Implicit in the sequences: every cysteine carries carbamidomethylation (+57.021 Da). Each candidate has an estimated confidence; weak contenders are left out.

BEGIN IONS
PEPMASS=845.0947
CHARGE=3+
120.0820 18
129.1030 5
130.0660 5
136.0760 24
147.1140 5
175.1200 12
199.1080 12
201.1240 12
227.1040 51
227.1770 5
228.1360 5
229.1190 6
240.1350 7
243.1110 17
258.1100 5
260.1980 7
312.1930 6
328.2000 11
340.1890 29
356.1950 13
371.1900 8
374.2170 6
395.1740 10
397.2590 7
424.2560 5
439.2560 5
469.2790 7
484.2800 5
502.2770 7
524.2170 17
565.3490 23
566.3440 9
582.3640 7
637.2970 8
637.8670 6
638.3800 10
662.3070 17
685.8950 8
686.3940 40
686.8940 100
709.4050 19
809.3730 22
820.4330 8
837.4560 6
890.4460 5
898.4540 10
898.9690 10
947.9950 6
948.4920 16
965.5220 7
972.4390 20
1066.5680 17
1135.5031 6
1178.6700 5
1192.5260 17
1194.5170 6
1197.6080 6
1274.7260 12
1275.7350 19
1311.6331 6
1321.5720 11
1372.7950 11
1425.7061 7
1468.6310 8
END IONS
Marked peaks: 175.1200 = y1 +R, 374.2170 = y3 +AQ, 502.2770 = y4 +Q, 662.3070 = y5 +C, 809.3730 = y6 +F, 972.4390 = y7 +Y, 1135.5031 = y8 +Y, 1192.5260 = y9 +G, 1321.5720 = y10 +E, 1468.6310 = y11 +F, 243.1110 = b3 +GAN, 356.1950 = b4 +I, 469.2790 = b5 +I, 582.3640 = b6 +L, 328.2000 = a4, 484.2800 = int. LIQE, 120.0820 = imm. F, 136.0760 = imm. Y
Possible peptides: {"GANIILIQELFEGYYFCQAQR": "99%"}
PTMs: only the fixed ones; Chemical formula: C116H173N29O33S; Calculated mass: 2532.2471 Da; Explained intensity: 28%; Cleavages seen: 14 of 20; Order not shown by the fragments: G1-N3, I7-L10, A19-Q20

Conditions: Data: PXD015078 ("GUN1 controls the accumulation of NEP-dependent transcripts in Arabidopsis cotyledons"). The sample was taken from Arabidopsis thaliana. Sample conditions: strain: Col-0; genotype: wild type; material: seedlings (cotyledons); treatment: lincomycin; time: 6 days after sowing; extract: soluble protein fraction. Peptides were generated by digestion with trypsin. Acquired on Q Exactive.